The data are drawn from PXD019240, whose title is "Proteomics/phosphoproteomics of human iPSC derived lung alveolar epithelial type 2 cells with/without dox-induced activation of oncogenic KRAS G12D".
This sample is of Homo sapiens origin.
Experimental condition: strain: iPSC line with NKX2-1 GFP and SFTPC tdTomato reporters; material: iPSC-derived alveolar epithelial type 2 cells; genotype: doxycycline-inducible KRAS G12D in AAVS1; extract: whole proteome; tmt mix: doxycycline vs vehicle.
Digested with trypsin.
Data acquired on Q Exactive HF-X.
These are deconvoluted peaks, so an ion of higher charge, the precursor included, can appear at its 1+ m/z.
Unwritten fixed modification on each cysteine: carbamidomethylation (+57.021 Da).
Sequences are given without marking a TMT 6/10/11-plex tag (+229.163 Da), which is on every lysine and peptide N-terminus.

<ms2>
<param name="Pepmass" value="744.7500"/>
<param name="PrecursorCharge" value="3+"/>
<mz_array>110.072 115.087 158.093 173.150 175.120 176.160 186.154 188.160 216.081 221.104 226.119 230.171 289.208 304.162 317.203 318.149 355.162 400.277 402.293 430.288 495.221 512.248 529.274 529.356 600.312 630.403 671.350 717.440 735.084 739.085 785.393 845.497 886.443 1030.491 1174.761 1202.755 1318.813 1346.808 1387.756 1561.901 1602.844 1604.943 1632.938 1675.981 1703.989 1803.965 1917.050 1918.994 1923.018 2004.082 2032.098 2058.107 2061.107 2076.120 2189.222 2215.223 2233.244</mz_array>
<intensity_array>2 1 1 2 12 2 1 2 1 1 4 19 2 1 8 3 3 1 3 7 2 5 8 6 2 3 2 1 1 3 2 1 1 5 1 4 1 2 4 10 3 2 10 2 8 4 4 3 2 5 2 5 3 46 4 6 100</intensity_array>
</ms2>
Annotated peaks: y1 175.120, y2 304.162, y4 529.274, y5 600.312, y6 671.350, y7 785.393, y8 886.443, y10 1030.491, y11 1387.756, y13 1602.844, b1 317.203, b2 430.288, b3 529.356, b4 630.403, b5 717.440, b6 845.497, b7 1202.755, b9 1346.808, b11 1561.901, b12 1632.938, b13 1703.989, y1-NH3 158.093, y4-NH3 512.248, a1 289.208, a2 402.293, a7 1174.761, a9 1318.813, a12 1604.943, a13 1675.981, internal PQE 355.162, tag ion 230.171
Putative peptide: SIVTSQKGSTNAAPQER
Assignment confidence: 99%
PTMs: only the fixed ones; Formula: C88[13C]8H164N26[15N]2O32; Calculated mass: 2231.2276 Da; Mass error: +0.3 ppm; Share of listed intensity explained: 40%; Backbone bonds with an ion: 14 of 16; From protein: Protein TASOR (TASOR, Q9UK61); Protein's organism: Homo sapiens; Observed mass: 2231.228 Da